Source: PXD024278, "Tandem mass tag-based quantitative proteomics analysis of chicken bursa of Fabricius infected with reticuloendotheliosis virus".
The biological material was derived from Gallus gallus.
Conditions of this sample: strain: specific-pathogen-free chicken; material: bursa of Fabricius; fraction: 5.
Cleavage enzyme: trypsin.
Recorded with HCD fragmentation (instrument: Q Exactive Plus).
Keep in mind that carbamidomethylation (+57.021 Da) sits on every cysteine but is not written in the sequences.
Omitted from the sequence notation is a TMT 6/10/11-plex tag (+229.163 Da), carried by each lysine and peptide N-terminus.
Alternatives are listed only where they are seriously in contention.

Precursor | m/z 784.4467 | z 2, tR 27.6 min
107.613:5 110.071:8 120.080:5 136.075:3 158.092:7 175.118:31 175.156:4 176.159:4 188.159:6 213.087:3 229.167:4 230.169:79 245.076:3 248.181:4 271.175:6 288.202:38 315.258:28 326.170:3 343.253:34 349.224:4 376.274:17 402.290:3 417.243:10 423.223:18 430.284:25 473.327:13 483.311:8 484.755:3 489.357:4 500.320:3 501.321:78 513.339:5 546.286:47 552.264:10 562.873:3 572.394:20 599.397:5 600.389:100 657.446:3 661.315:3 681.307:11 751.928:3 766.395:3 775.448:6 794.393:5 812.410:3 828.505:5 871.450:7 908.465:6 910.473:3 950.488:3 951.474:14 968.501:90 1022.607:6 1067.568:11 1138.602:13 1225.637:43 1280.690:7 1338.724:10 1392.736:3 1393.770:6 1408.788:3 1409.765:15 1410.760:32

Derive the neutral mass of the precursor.
1566.879 Da; that is (m/z − 1.00728) times 2.

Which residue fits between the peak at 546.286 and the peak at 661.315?
The peaks are 115.029 apart, matching aspartate (D) with residue mass 115.027.

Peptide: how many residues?
Its length is 12 residues.

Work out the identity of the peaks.
y1-NH3: 158.092
y1: 175.118
tag ion: 230.169
DE internal: 245.076
y2-NH3: 271.175
y2: 288.202
a1: 315.258
PLD internal: 326.170
b1: 343.253
a2: 402.290
y3: 417.243
PPLD internal: 423.223
b2: 430.284
a3: 473.327
b3-H2O: 483.311
y8^2+: 484.755
b3: 501.321
y4: 546.286
PPLDE internal: 552.264
a4: 572.394
b4: 600.389
y5: 661.315
PPLDEE internal: 681.307
y7: 871.450
y8-H2O: 950.488
y8-NH3: 951.474
y8: 968.501
b8: 1022.607
y9: 1067.568
y10: 1138.602
y11: 1225.637
b10: 1280.690
b11: 1393.770

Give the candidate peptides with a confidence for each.
ISAVPPLDEELR - 99%